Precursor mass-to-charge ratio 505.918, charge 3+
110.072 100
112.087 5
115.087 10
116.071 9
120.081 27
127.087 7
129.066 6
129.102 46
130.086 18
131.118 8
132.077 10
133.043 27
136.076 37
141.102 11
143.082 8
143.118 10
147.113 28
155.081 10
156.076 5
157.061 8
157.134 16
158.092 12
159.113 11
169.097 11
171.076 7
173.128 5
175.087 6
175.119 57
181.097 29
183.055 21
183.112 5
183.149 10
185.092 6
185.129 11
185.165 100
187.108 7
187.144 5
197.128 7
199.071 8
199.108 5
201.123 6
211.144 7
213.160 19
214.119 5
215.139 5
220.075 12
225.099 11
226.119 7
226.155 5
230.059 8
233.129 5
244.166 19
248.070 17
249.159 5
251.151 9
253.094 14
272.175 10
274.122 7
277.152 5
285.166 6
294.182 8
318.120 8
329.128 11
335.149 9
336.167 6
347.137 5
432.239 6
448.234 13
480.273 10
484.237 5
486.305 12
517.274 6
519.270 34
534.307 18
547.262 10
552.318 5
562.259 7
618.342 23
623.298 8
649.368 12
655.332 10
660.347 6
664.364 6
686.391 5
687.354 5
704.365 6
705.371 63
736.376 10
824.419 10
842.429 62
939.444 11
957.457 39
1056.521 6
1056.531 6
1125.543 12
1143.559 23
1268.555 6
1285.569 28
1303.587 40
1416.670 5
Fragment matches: y1 +R = 175.119 | y2 +C(+57.02) = 335.149 | y3 +I = 448.234 | y4 +A = 519.270 | y5 +V = 618.342 | y6 +S = 705.371 | y7 +H = 842.429 | y8 +D = 957.457 | y9 +V = 1056.521 | y10 +S = 1143.559 | y11 +C(+57.02) = 1303.587 | y12 +I = 1416.670 | b2 +VI = 213.160 | y1-NH3 = 158.092 | y2-NH3 = 318.120 | y6-H2O = 687.354 | y7-H2O = 824.419 | y8-H2O = 939.444 | y10-H2O = 1125.543 | y11-H2O = 1285.569 | a2 = 185.165 | AI-CO internal = 157.134 | SV-CO internal = 159.113 | SV-H2O internal = 169.097 | AI internal = 185.129 | SV internal = 187.108 | C(+57.02)S-CO internal = 220.075 | HS internal = 225.099 | C(+57.02)S-H2O internal = 230.059 | C(+57.02)S internal = 248.070 | DH internal = 253.094 | IC(+57.02) internal = 274.122 | C(+57.02)SV-H2O internal = 329.128 | C(+57.02)SV internal = 347.137 | imm. H = 110.072 | imm. R-NH3 = 112.087 | imm. C(cam) = 133.043
Interpretation: VIC(+57.02)SVDHSVAIC(+57.02)R - 99%
Modified residues: carbamidomethylation on C3 and carbamidomethylation on C12
Elemental formula: C62H106N20O20S2
Share of listed intensity explained: 57%
Residues whose order the peaks leave open: none

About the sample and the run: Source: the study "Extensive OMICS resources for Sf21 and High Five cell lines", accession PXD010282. Species listed for the study: Spodoptera frugiperda and Trichoplusia ni. Conditions of this sample: strain: Sf21; material: cells; extract: tryptic peptides, high pH reversed-phase prefractionated; method: MaxQuant Andromeda peak list, HCD FTMS. The protease used was trypsin. Fragment peaks have been charge-reduced to 1+ wherever their charge could be determined.